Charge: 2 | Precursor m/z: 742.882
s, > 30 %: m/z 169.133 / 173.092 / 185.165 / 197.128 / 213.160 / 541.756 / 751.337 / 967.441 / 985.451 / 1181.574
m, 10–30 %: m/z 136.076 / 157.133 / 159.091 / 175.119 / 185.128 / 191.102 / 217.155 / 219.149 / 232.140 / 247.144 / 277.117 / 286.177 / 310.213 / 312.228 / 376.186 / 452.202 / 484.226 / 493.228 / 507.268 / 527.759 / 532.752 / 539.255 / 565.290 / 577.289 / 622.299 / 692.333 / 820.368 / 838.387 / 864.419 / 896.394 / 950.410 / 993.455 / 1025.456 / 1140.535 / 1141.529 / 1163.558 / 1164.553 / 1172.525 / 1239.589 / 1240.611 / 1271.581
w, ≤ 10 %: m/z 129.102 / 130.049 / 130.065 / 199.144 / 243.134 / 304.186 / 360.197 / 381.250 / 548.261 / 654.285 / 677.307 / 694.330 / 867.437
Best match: QWHLEGSFPVLAT [very high, 99%]
Modifications: none | Calculated mass: 1483.7460 Da | Explained intensity: 38% | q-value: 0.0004 | Organism: Homo sapiens | Precursor neutral mass: 1483.749 Da | Cleavage: one end was not made by the enzyme | Residues whose order the peaks leave open: Q1-H3, G6-S7, A12-T13
Marked peaks: 191.102 y(2), 304.186 y(3), 452.202 b(3), 565.290 b(4), 694.330 b(5), 838.387 b(7), 985.451 b(8), 493.228 b(8) 2+, 541.756 b(9) 2+, 1181.574 b(10), 173.092 y(2)-H2O, 286.177 y(3)-H2O, 548.261 b(4)-NH3, 677.307 b(5)-NH3, 820.368 b(7)-H2O, 967.441 b(8)-H2O, 484.226 b(8)-H2O 2+, 532.752 b(9)-H2O 2+, 1163.558 b(10)-H2O, 1164.553 b(10)-NH3, 310.213 internal PVL, 381.250 internal PVLA, 159.091 Imm-W

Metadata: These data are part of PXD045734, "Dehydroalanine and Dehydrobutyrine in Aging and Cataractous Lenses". Material from Homo sapiens was analysed. Recorded for this sample: material: lens fiber cells; extract: urea-insoluble fraction; lens region: inner nucleus. The peptides come from proteins digested with trypsin. Instrument and fragmentation method: Q Exactive, HCD.